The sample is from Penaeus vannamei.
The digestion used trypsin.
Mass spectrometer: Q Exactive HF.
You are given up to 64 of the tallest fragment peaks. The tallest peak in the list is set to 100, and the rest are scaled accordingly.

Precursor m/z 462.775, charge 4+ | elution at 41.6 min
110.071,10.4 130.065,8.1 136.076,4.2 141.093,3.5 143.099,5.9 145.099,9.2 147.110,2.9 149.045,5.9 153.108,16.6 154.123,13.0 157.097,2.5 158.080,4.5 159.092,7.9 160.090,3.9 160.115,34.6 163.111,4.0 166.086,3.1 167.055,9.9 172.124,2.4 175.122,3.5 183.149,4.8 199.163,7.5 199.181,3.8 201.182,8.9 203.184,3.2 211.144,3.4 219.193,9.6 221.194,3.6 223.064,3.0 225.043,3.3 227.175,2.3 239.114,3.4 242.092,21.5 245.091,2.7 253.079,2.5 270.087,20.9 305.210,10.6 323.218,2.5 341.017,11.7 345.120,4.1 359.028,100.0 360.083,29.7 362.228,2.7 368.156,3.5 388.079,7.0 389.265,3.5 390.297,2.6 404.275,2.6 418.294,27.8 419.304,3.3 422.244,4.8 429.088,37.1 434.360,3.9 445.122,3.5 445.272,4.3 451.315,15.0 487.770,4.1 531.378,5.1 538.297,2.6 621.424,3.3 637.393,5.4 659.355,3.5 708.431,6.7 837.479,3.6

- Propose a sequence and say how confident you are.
  (itraq8)-IILETHEAWK(itraq8), high, 99%

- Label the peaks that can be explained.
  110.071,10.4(H immonium) 130.065,8.1(unknown) 136.076,4.2(unknown) 141.093,3.5(unknown) 143.099,5.9(unknown) 145.099,9.2(unknown) 147.110,2.9(unknown) 149.045,5.9(unknown) 153.108,16.6(unknown) 154.123,13.0(unknown) 157.097,2.5(unknown) 158.080,4.5(unknown) 159.092,7.9(W immonium) 160.090,3.9(unknown) 160.115,34.6(unknown) 163.111,4.0(unknown) 166.086,3.1(unknown) 167.055,9.9(unknown) 172.124,2.4(unknown) 175.122,3.5(unknown) 183.149,4.8(unknown) 199.163,7.5(unknown) 199.181,3.8(unknown) 201.182,8.9(unknown) 203.184,3.2(unknown) 211.144,3.4(unknown) 219.193,9.6(unknown) 221.194,3.6(unknown) 223.064,3.0(unknown) 225.043,3.3(unknown) 227.175,2.3(unknown) 239.114,3.4(unknown) 242.092,21.5(unknown) 245.091,2.7(unknown) 253.079,2.5(unknown) 270.087,20.9(unknown) 305.210,10.6(tag ion) 323.218,2.5(unknown) 341.017,11.7(unknown) 345.120,4.1(unknown) 359.028,100.0(unknown) 360.083,29.7(unknown) 362.228,2.7(unknown) 368.156,3.5(unknown) 388.079,7.0(unknown) 389.265,3.5(unknown) 390.297,2.6(a1) 404.275,2.6(unknown) 418.294,27.8(b1) 419.304,3.3(unknown) 422.244,4.8(unknown) 429.088,37.1(unknown) 434.360,3.9(unknown) 445.122,3.5(unknown) 445.272,4.3(unknown) 451.315,15.0(y1) 487.770,4.1(y5++) 531.378,5.1(b2) 538.297,2.6(y6++) 621.424,3.3(unknown) 637.393,5.4(y2) 659.355,3.5(y8++) 708.431,6.7(y3) 837.479,3.6(y4)

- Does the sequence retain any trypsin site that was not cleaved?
  It has none.